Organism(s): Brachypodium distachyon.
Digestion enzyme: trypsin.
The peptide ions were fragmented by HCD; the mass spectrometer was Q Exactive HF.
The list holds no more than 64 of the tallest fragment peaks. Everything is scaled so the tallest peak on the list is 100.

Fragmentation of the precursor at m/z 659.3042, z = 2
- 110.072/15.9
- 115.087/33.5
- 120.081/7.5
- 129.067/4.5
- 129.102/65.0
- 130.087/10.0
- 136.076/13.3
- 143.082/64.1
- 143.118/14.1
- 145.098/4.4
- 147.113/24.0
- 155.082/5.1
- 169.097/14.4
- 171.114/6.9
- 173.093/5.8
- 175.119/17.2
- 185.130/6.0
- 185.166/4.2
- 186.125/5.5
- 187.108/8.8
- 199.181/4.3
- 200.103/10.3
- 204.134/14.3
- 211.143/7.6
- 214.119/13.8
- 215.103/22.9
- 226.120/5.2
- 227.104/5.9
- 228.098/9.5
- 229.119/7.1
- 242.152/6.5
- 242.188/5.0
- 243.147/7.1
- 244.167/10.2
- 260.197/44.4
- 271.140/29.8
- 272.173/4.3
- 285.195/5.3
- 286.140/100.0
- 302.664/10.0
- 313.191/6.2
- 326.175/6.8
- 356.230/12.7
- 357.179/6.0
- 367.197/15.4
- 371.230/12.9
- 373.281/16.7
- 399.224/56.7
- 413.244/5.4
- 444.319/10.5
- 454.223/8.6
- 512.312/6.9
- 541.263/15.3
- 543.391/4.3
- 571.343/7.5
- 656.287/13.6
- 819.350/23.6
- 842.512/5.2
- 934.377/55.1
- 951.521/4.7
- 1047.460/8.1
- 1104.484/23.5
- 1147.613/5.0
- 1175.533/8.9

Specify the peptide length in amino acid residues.
Residues: 13.

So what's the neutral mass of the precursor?
Neutral mass: 1316.594 Da; formula: (m/z − 1.00728) × 2.

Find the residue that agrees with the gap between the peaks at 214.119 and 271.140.
Taking the difference yields 57.021, in agreement with glycine (G), residue mass 57.021.

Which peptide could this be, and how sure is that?
  AAAGIDYDSSYGK, probability 99%

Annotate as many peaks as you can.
[(147.113, "y(1)"), (204.134, "y(2)"), (367.197, "y(3)"), (541.263, "y(5)"), (656.287, "y(6)"), (819.350, "y(7)"), (934.377, "y(8)"), (1047.460, "y(9)"), (1104.484, "y(10)"), (143.082, "b(2)"), (214.119, "b(3)"), (271.140, "b(4)"), (129.102, "y(1)-H2O"), (130.087, "y(1)-NH3"), (187.108, "y(2)-NH3"), (115.087, "a(2)"), (186.125, "a(3)"), (243.147, "a(4)"), (200.103, "internal AAG"), (242.152, "internal AGI"), (286.140, "internal GID"), (357.179, "internal AGID"), (136.076, "imm Y")]

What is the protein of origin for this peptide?
Uncharacterized protein (LOC100843243, I1H0M4), residues 126 to 138.

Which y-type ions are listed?
y1, y2, y3, y5, y6, y7, y8, y9 and y10.

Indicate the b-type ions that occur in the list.
b2, b3 and b4.

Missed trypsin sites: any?
No, none.